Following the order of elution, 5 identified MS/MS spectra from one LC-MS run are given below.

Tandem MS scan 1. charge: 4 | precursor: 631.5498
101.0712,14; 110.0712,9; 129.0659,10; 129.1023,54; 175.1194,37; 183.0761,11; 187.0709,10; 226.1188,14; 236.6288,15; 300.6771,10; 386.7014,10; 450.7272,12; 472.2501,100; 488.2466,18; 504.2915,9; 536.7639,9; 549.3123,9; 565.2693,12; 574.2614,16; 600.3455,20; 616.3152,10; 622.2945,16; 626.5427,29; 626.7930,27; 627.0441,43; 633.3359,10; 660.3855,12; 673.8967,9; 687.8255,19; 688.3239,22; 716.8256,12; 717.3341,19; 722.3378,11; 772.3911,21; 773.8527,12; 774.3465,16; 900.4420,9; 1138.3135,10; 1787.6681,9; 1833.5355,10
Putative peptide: VREFKGEENGIDC[+57.0215]SQGDKPAER selected as M+2 [0.90]
Monoisotopic mass: 2520.1663 Da
Precursor neutral mass: 2522.170 Da (M+2 peak)
Labelled peaks:
m/z 101.0712: imm(Q)
m/z 175.1194: y(1)
m/z 187.0709: internal GE
m/z 236.6288: y(4)^2+
m/z 300.6771: y(5)^2+
m/z 386.7014: y(7)^2+
m/z 450.7272: y(8)^2+
m/z 472.2501: y(4)
m/z 488.2466: b(8)^2+
m/z 536.7639: b(9)-17^2+
m/z 565.2693: b(10)-17^2+
m/z 574.2614: y(10)^2+
m/z 600.3455: y(5)
m/z 626.5427: precursor-18^4+
m/z 626.7930: precursor-17^4+
m/z 627.0441: precursor-17^4+ isotope
m/z 660.3855: b(5)
m/z 687.8255: b(12)^2+
m/z 688.3239: y(12)^2+
m/z 716.8256: y(13)^2+
m/z 772.3911: y(7)
m/z 773.8527: y(14)^2+
m/z 900.4420: y(8)

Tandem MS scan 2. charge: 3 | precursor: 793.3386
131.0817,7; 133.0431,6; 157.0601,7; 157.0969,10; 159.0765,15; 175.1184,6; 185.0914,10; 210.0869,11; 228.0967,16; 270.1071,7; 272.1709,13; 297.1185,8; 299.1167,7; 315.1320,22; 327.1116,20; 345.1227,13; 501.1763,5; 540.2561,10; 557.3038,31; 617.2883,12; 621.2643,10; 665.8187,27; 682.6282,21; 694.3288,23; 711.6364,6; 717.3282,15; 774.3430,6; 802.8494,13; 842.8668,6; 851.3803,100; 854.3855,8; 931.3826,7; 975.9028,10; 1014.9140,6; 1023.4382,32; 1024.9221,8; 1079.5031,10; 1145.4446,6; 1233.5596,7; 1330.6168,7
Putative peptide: ASSSPSC[+57.0215]PGC[+57.0215]GPPGPGAHC[+57.0215]PSTPR [0.99]
Monoisotopic mass: 2376.9998 Da
Precursor neutral mass: 2376.994 Da
Labelled peaks:
m/z 131.0817: a(2)
m/z 133.0431: imm(C(cam))
m/z 157.0969: internal SP-28
m/z 159.0765: b(2)
m/z 175.1184: y(1)
m/z 185.0914: internal SP
m/z 228.0967: b(3)-18
m/z 272.1709: y(2)
m/z 315.1320: b(4)-18
m/z 327.1116: internal PSC[+57.0215]-18
m/z 345.1227: internal PSC[+57.0215]
m/z 540.2561: y(10)^2+
m/z 557.3038: y(5)
m/z 617.2883: y(12)^2+
m/z 665.8187: y(13)^2+
m/z 694.3288: y(14)^2+
m/z 711.6364: y(21)^3+
m/z 717.3282: y(6)
m/z 774.3430: y(15)^2+
m/z 802.8494: y(16)^2+
m/z 842.8668: y(17)-17^2+
m/z 851.3803: y(17)^2+
m/z 854.3855: y(7)
m/z 931.3826: y(18)^2+
m/z 1014.9140: y(20)-17^2+
m/z 1023.4382: y(20)^2+
m/z 1079.5031: y(10)
m/z 1145.4446: b(12)
m/z 1233.5596: y(12)
m/z 1330.6168: y(13)

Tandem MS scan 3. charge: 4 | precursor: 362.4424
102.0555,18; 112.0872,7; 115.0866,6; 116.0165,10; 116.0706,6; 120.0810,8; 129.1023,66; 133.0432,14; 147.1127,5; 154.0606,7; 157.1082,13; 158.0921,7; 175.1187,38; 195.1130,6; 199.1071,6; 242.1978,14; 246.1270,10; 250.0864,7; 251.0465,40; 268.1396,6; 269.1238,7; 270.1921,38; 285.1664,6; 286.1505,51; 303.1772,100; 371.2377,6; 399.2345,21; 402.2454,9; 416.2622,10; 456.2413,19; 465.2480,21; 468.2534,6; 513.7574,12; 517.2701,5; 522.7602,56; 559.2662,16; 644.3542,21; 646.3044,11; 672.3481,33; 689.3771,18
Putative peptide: RLEC[+57.0215]LKEDVQR selected as M+1 [0.90]
Monoisotopic mass: 1444.7456 Da
Precursor neutral mass: 1445.740 Da (M+1 peak)
Labelled peaks:
m/z 102.0555: imm(E)
m/z 112.0872: imm(R-17)
m/z 133.0432: imm(C(cam))
m/z 157.1082: y(1)-18
m/z 158.0921: y(1)-17
m/z 175.1187: y(1)
m/z 242.1978: a(2)
m/z 270.1921: b(2)
m/z 285.1664: y(2)-18
m/z 286.1505: y(2)-17
m/z 303.1772: y(2)
m/z 371.2377: a(3)
m/z 399.2345: b(3)
m/z 402.2454: y(3)
m/z 456.2413: b(7)-18^2+
m/z 465.2480: b(7)^2+
m/z 513.7574: b(8)-18^2+
m/z 517.2701: y(4)
m/z 522.7602: b(8)^2+
m/z 559.2662: b(4)
m/z 644.3542: a(5)
m/z 672.3481: b(5)

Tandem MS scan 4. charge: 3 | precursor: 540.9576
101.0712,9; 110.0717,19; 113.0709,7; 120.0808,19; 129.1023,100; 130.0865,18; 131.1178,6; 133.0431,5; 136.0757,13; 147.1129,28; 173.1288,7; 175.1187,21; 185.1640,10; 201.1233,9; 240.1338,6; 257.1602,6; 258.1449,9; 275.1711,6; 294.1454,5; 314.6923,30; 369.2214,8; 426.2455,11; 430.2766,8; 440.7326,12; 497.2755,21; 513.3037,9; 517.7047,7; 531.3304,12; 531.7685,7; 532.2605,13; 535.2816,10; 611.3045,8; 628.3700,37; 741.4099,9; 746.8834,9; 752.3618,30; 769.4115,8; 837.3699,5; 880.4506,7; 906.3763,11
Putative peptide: KGDIVDIKGM[+31.9898]GTVQK [0.85]
Monoisotopic mass: 1619.8553 Da
Precursor neutral mass: 1619.851 Da
Labelled peaks:
m/z 101.0712: imm(Q)
m/z 129.1023: y(1)-18
m/z 130.0865: y(1)-17
m/z 147.1129: y(1)
m/z 257.1602: b(5)^2+
m/z 258.1449: y(2)-17
m/z 275.1711: y(2)
m/z 440.7326: y(8)^2+
m/z 497.2755: y(9)^2+
m/z 513.3037: b(5)
m/z 535.2816: precursor-17^3+
m/z 611.3045: b(6)-17
m/z 741.4099: b(7)
m/z 746.8834: y(14)^2+
m/z 752.3618: y(7)
m/z 880.4506: y(8)

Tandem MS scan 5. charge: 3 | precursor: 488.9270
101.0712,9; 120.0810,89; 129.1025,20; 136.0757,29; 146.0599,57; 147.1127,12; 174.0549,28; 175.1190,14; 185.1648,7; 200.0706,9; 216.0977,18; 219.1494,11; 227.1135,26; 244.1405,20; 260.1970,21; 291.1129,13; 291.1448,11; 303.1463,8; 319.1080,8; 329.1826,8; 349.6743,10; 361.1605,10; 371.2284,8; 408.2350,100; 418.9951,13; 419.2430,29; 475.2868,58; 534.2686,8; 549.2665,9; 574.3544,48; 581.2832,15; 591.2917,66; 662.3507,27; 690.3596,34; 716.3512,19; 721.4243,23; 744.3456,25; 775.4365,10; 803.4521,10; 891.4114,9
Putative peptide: SRFW[+3.9949]YFVSQLK [0.90]
Monoisotopic mass: 1463.7561 Da
Precursor neutral mass: 1463.759 Da
Labelled peaks:
m/z 101.0712: imm(Q)
m/z 120.0810: imm(F)
m/z 129.1025: y(1)-18
m/z 136.0757: imm(Y)
m/z 147.1127: y(1)
m/z 216.0977: internal SQ
m/z 227.1135: b(2)-17
m/z 244.1405: b(2)
m/z 260.1970: y(2)
m/z 291.1448: b(4)^2+
m/z 329.1826: internal SQL
m/z 371.2284: y(3)-17
m/z 475.2868: y(4)
m/z 574.3544: y(5)
m/z 581.2832: b(4)
m/z 716.3512: a(5)
m/z 721.4243: y(6)
m/z 744.3456: b(5)
m/z 891.4114: b(6)

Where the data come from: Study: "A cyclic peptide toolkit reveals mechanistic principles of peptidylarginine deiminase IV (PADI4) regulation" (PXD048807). This one is from Mus musculus. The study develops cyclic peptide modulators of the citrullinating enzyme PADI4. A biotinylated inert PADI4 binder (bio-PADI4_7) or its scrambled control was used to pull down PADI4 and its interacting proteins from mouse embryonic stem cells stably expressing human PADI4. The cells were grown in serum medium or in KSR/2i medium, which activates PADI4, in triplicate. Conditions of this sample: strain: E14 mouse embryonic stem cells; material: cell lysate; genotype: stable expression of human PADI4; extract: cyclic peptide pull-down. Digestion protease: trypsin. Mass spectrometer Q Exactive, fragmentation HCD.